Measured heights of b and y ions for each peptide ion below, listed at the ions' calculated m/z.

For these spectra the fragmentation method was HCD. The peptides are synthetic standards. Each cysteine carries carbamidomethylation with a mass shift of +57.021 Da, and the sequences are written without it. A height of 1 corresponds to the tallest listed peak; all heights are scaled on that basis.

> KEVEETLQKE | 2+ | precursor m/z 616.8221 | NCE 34
BEGIN PEAKS
	148.060, 0.11 y1
	258.145, 0.21 b2
	276.155, 1.00 y2
	357.213, 0.18 b3
	358.677, 0.01 b6 2+
	404.214, 0.15 y3
	415.219, 0.01 b7 2+
	479.248, 0.01 b8 2+
	486.256, 0.07 b4
	488.253, 0.01 y8 2+
	517.298, 0.06 y4
	543.295, 0.01 b9 2+
	615.298, 0.08 b5
	618.346, 0.08 y5
	716.346, 0.13 b6
	747.388, 0.06 y6
	829.430, 0.18 b7
	876.431, 0.09 y7
	957.489, 0.19 b8
	975.499, 0.16 y8
	1085.584, 0.01 b9
	1104.542, 0.05 y9
END PEAKS

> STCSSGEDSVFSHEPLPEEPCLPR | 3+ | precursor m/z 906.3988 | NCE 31
BEGIN PEAKS
	175.119, 0.03 y1
	189.087, 0.09 b2
	272.172, 0.12 y2
	321.673, 0.04 y5 2+
	349.118, 0.05 b3
	385.256, 0.04 y3
	436.150, 0.03 b4
	499.242, 0.49 y8 2+
	545.286, 0.02 y4
	604.311, 0.03 y10 2+
	642.339, 0.56 y5
	737.361, 0.06 y12 2+
	771.382, 0.23 y6
	780.877, 0.07 y13 2+
	854.412, 0.14 y14 2+
	900.424, 0.14 y7
	903.946, 0.03 y15 2+
	947.462, 0.12 y16 2+
	997.477, 1.00 y8
	1004.975, 0.13 y17 2+
	1069.497, 0.07 y18 2+
	1098.007, 0.29 y19 2+
	1110.561, 0.06 y9
	1141.523, 0.42 y20 2+
	1185.039, 0.08 y21 2+
	1207.614, 0.96 y10
	1265.055, 0.03 y22 2+
	1272.039, 0.06 b23 2+
	1336.657, 0.17 y11
	1473.715, 0.07 y12
	1560.748, 0.07 y13
	1707.816, 0.03 y14
	1720.712, 0.03 b16
END PEAKS

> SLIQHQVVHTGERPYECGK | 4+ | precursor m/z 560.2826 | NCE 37
BEGIN PEAKS
	147.113, 0.53 y1
	201.123, 1.00 b2
	204.134, 0.42 y2
	314.207, 0.12 b3
	364.165, 0.57 y3
	548.248, 0.09 y9 2+
	598.772, 0.36 y10 2+
	599.621, 0.13 y15 3+
	667.301, 0.54 y11 2+
	707.383, 0.19 b6
	716.836, 0.19 y12 2+
	753.324, 0.26 y6
	766.370, 0.26 y13 2+
	830.399, 0.18 y14 2+
	909.425, 0.12 y7
	1095.489, 0.33 y9
END PEAKS

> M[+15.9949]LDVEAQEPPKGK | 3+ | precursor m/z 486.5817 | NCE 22
BEGIN PEAKS
	147.113, 0.03 y1
	204.134, 0.03 y2
	261.127, 0.20 b2
	263.671, 0.31 y5 2+
	328.192, 0.02 y6 2+
	376.154, 0.09 b3
	392.222, 0.05 y7 2+
	427.740, 0.18 y8 2+
	429.282, 0.08 y4
	475.222, 0.13 b4
	492.261, 0.23 y9 2+
	526.335, 0.71 y5
	541.796, 0.20 y10 2+
	599.309, 1.00 y11 2+
	604.265, 0.17 b5
	655.377, 0.17 y6
	655.851, 0.19 y12 2+
	675.302, 0.09 b6
	783.436, 0.04 y7
	803.360, 0.10 b7
	854.473, 0.02 y8
	932.403, 0.04 b8
	983.516, 0.02 y9
END PEAKS